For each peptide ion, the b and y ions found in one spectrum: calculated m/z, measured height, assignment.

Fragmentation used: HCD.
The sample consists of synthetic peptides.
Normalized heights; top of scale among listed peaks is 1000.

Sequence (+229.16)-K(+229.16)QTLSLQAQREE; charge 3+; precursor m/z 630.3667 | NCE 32
[
> peak 1302.665 71 y(11)
> peak 1174.606 102 y(10)
> peak 1073.559 122 y(9)
> peak 960.474 347 y(8)
> peak 873.442 194 y(7)
> peak 871.520 92 b(11)^2
> peak 760.358 245 y(6)
> peak 728.948 204 b(9)^2
> peak 664.919 378 b(8)^2
> peak 632.300 337 y(5)
> peak 629.400 1000 b(7)^2
> peak 565.371 541 b(6)^2
> peak 561.263 92 y(4)
> peak 508.829 755 b(5)^2
> peak 465.313 653 b(4)^2
> peak 433.204 71 y(3)
> peak 408.771 735 b(3)^2
> peak 358.247 265 b(2)^2
> peak 294.218 367 b(1)^2
> peak 148.060 541 y(1)
]

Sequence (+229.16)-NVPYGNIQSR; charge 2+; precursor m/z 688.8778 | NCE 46
[
> peak 1033.542 20 y(9)
> peak 934.474 140 y(8)
> peak 874.462 100 b(6)
> peak 837.421 40 y(7)
> peak 760.419 90 b(5)
> peak 703.398 40 b(4)
> peak 674.358 60 y(6)
> peak 617.337 20 y(5)
> peak 540.334 20 b(3)
> peak 517.275 100 y(9)^2
> peak 503.294 30 y(4)
> peak 443.282 470 b(2)
> peak 390.210 50 y(3)
> peak 344.213 1000 b(1)
> peak 262.151 60 y(2)
> peak 175.119 240 y(1)
]

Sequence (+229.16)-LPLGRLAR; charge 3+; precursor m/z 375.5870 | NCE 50
[
> peak 553.391 10 b(3)
> peak 440.307 30 b(2)
> peak 391.753 30 y(7)^2
> peak 359.240 110 y(3)
> peak 343.254 1000 b(1)
> peak 286.685 20 y(5)^2
> peak 246.156 140 y(2)
> peak 175.119 620 y(1)
]

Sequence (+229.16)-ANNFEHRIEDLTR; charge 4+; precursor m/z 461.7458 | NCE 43
[
> peak 805.404 21 b(5)
> peak 746.404 200 y(6)
> peak 676.362 42 b(4)
> peak 633.320 168 y(5)
> peak 584.807 105 y(9)^2
> peak 529.293 684 b(3)
> peak 520.286 495 y(8)^2
> peak 504.278 200 y(4)
> peak 451.756 84 y(7)^2
> peak 415.250 1000 b(2)
> peak 389.251 621 y(3)
> peak 347.193 21 y(8)^3
> peak 301.207 874 b(1)
> peak 276.167 168 y(2)
> peak 175.119 800 y(1)
]

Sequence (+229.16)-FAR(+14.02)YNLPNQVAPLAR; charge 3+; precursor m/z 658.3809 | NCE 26
[
> peak 1008.583 120 b(6)
> peak 965.553 480 y(9)
> peak 900.012 270 b(14)^2
> peak 868.500 100 y(8)
> peak 864.493 210 b(13)^2
> peak 798.952 40 y(14)^2
> peak 759.425 870 b(11)^2
> peak 754.457 220 y(7)
> peak 723.906 620 b(10)^2
> peak 674.372 600 b(9)^2
> peak 626.398 320 y(6)
> peak 610.343 170 b(8)^2
> peak 553.321 60 b(7)^2
> peak 539.822 90 y(10)^2
> peak 527.330 490 y(5)
> peak 504.795 560 b(6)^2
> peak 483.280 1000 y(9)^2
> peak 456.293 310 y(4)
> peak 448.253 180 b(5)^2
> peak 377.239 70 b(1)
> peak 309.700 70 b(3)^2
> peak 228.650 40 y(4)^2
> peak 175.119 630 y(1)
]

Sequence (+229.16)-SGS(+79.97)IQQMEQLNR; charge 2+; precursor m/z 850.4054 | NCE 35
[
> peak 1159.589 400 y(9)
> peak 1046.505 340 y(8)
> peak 918.446 240 y(7)
> peak 790.388 320 y(6)
> peak 782.365 110 b(5)
> peak 659.347 240 y(5)
> peak 530.305 610 y(4)
> peak 402.246 150 y(3)
> peak 374.224 370 b(2)
> peak 317.202 500 b(1)
> peak 289.162 160 y(2)
> peak 175.119 1000 y(1)
]

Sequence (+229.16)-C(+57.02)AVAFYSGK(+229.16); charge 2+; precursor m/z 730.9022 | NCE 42
[
> peak 1071.604 30 y(8)
> peak 1028.507 20 b(7)
> peak 1000.567 40 y(7)
> peak 941.475 50 b(6)
> peak 901.498 130 y(6)
> peak 830.461 130 y(5)
> peak 778.412 190 b(5)
> peak 683.393 230 y(4)
> peak 631.344 610 b(4)
> peak 560.306 660 b(3)
> peak 520.329 360 y(3)
> peak 461.238 950 b(2)
> peak 433.297 240 y(2)
> peak 390.201 1000 b(1)
> peak 376.276 220 y(1)
]